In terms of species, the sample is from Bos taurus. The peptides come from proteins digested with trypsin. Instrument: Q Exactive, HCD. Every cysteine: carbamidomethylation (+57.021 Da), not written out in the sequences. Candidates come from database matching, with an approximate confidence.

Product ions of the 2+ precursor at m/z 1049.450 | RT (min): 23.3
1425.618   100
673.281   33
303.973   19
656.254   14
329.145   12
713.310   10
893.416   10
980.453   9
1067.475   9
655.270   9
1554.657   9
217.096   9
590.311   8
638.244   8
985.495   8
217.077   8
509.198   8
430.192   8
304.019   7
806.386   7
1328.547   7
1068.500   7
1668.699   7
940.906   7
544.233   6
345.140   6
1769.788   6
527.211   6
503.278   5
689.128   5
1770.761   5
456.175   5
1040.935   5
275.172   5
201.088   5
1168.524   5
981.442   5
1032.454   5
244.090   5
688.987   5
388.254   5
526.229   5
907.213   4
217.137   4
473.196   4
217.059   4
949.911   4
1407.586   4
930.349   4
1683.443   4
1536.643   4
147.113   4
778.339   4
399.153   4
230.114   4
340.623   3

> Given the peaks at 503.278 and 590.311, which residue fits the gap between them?
With a residue mass of 87.032, serine (S) matches the gap of 87.033.

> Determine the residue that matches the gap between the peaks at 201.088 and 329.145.
The step is 128.057; glutamine (Q) has residue mass 128.059 and matches it.

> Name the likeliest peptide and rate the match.
AEQTNEPCTSSSSESDLQK (0.99)

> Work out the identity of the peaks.
| m/z | ion |
|---|---|
| 1425.618 | y13 |
| 673.281 | b6 |
| 656.254 | b6-NH3 |
| 329.145 | b3 |
| 713.310 | y13 2+ |
| 893.416 | y8 |
| 980.453 | y9 |
| 1067.475 | y10 |
| 655.270 | b6-H2O |
| 1554.657 | y14 |
| 590.311 | y5 |
| 430.192 | b4 |
| 806.386 | y7 |
| 1328.547 | y12 |
| 1668.699 | y15 |
| 940.906 | y17-NH3 2+ |
| 544.233 | b5 |
| 345.140 | int. TNE |
| 527.211 | b5-NH3 |
| 503.278 | y4 |
| 1040.935 | precursor-NH3 2+ |
| 275.172 | y2 |
| 201.088 | b2 |
| 1168.524 | y11 |
| 244.090 | int. NE |
| 388.254 | y3 |
| 526.229 | b5-H2O |
| 473.196 | int. EQTN |
| 1407.586 | y13-H2O |
| 930.349 | b8 |
| 1536.643 | y14-H2O |
| 147.113 | y1 |
| 230.114 | int. QT |